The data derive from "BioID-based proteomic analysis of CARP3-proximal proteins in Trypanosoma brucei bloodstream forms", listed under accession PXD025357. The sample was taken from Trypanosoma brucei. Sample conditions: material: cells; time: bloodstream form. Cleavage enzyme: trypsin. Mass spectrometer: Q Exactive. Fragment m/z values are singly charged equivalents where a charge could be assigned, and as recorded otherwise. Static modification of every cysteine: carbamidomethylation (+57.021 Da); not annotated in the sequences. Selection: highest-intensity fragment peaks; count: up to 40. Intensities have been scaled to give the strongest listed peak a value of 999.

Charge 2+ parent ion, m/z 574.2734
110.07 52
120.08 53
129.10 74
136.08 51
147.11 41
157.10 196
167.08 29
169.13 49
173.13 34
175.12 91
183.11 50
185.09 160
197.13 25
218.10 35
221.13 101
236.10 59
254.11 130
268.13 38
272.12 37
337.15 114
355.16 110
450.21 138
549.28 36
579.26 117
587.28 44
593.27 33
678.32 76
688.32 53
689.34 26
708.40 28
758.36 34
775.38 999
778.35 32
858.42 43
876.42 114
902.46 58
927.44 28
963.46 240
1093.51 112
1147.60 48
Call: SPSTPVEGSMR
How sure: 99%
Mods: none
Precursor mass error: -1.5 ppm
Explained intensity: 68%
Cleavages seen: 7 of 10
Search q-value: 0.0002
Source protein: Cilia- and flagella-associated protein 206 (Tb07.2F2.600, Q57VI3)
Position in protein: 246-256
Protein's organism: Trypanosoma brucei
Measured neutral mass: 1146.532 Da
Order taken from the database: S1-P2, G8-M10
Annotation:
110.07 52 ?
120.08 53 ?
129.10 74 ?
136.08 51 ?
147.11 41 ?
157.10 196 a2
167.08 29 b2-18
169.13 49 int(PV-28)
173.13 34 ?
175.12 91 y1
183.11 50 ?
185.09 160 b2
197.13 25 int(PV)
218.10 35 ?
221.13 101 ?
236.10 59 ?
254.11 130 b3-18
268.13 38 ?
272.12 37 b3
337.15 114 ?
355.16 110 b4-18
450.21 138 y4
549.28 36 ?
579.26 117 y5
587.28 44 ?
593.27 33 ?
678.32 76 y6
688.32 53 ?
689.34 26 ?
708.40 28 ?
758.36 34 y7-17
775.38 999 y7
778.35 32 ?
858.42 43 y8-18
876.42 114 y8
902.46 58 ?
927.44 28 ?
963.46 240 y9
1093.51 112 ?
1147.60 48 ?